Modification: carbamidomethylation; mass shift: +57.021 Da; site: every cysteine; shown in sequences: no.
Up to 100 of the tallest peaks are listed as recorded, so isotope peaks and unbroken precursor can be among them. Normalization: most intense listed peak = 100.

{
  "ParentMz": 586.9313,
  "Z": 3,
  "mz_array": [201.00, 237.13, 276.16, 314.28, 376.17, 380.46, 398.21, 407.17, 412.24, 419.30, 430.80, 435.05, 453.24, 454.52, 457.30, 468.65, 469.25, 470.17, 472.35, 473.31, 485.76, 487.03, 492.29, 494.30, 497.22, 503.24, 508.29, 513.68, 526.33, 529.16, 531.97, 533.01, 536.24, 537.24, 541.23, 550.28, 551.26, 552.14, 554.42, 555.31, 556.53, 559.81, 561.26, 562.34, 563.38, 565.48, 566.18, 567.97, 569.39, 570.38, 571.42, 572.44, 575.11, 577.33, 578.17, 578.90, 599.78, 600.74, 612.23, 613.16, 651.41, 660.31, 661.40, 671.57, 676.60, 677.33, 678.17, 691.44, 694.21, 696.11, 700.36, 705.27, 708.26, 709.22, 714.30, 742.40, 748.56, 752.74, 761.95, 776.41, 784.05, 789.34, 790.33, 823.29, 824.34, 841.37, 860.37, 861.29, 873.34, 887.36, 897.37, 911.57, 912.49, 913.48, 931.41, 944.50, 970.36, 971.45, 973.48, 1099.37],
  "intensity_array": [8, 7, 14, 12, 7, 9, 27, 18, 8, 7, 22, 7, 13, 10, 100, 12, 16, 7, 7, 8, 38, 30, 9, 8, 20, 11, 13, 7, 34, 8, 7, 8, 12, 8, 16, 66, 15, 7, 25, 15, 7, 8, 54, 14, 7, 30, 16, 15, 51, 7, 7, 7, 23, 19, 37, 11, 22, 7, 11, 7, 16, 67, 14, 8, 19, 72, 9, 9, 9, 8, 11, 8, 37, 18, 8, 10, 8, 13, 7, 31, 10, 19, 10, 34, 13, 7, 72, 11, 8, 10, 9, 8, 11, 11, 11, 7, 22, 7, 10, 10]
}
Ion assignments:
276.16 → y2 +TR
407.17 → y3 +M
536.24 → y4 +E
708.26 → y6 +GD
823.29 → y7 +D
412.24 → y7++
970.36 → y8 +M(+15.99)
485.76 → y8++
1099.37 → y9 +E
550.28 → y9++
599.78 → y10++ +V
705.27 → y12++ +PI
761.95 → y13++ +N
237.13 → b2 +VH
561.26 → b5 +NPI
660.31 → b6 +V
789.34 → b7 +E
468.65 → b8++ +M(+15.99)
526.33 → b9++ +D
612.23 → b11++ +GD
742.40 → b13++ +EM
562.34 → b5 iso1
661.40 → b6 iso1
709.22 → y6 iso1
790.33 → b7 iso1
824.34 → y7 iso1
971.45 → y8 iso1
Best match: VHNPIVEM(+15.99)DGDEMTR
Conf.: very high
Runners-up: -
Mods: oxidation on M8 | Elemental formula: C71H115N21O27S2 | Error: +0.5 ppm | Matched intensity: 34% | Protein match: Isocitrate dehydrogenase [NADP] (KP509_21G023100, A0A8T2SA62) | Organism: Ceratopteris richardii | Precursor neutral mass: 1757.772 Da | Residues the ladder does not order: V1-H2, P4-I5, G10-D11, T14-R15

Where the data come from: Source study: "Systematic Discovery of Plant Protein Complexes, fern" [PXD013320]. The origin of the sample is Ceratopteris richardii. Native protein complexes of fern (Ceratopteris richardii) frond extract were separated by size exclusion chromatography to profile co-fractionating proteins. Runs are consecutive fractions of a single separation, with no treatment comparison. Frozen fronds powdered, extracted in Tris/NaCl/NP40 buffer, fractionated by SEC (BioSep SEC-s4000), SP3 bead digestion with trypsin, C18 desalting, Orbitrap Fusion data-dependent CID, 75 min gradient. Conditions of this sample: run type: fraction series; material: frond extract; extract: native extract, size exclusion chromatography. Digest: trypsin. The data come from Orbitrap Fusion. The fragment scans are low resolution (about ±0.5 m/z).